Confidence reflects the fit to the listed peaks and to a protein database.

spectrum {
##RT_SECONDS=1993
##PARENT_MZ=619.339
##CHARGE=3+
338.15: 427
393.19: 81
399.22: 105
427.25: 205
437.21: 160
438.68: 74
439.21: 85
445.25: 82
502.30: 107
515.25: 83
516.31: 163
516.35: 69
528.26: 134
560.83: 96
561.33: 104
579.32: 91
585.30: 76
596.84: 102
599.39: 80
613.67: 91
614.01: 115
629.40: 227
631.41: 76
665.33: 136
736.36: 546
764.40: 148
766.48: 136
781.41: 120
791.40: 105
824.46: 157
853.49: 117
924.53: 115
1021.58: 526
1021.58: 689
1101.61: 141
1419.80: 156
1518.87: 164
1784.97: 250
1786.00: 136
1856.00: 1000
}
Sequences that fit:
* AHEVIDAVPASHIVLER: 99%
Modifications: none
Bonds covered: 11 of 16
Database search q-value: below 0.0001
Species: Brucella abortus
Measured neutral mass: 1854.995 Da
Order taken from the database: I5-D6, S11-H12, V14-R17
Marked peaks:
y4 516.31
y5 629.40
y7 853.49
y7^2+ 427.25
y8 924.53
y9 1021.58
y10^2+ 560.83
y13 1419.80
y14 1518.87
y15^2+ 824.46
y16 1784.97
b3 338.15
b4 437.21
b6 665.33
b7 736.36
prec-17^3+ 613.67
prec 1856.00
internal PASH 393.19
internal VIDA 399.22
y10^2+ isotope 561.33
prec-17^3+ isotope 614.01

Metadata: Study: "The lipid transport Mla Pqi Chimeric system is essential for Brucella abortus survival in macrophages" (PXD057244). Organism(s): Brucella abortus. The study characterises Mpc, a lipid transport complex with homology to the Mla and Pqi systems, in Brucella abortus, looking at its roles in envelope stress tolerance, macrophage survival and outer membrane vesicle lipid composition. This proteomics dataset is a Strep-tag pull-down of MpcA from a strain carrying chromosomal MpcA-StrepTag, used to identify its interaction partners. Experimental condition: material: cell lysate; extract: Strep-tag affinity pull-down of MpcA (MagStrep XT beads). The protein sample was treated with trypsin for digestion. Spectrometer: timsTOF Pro.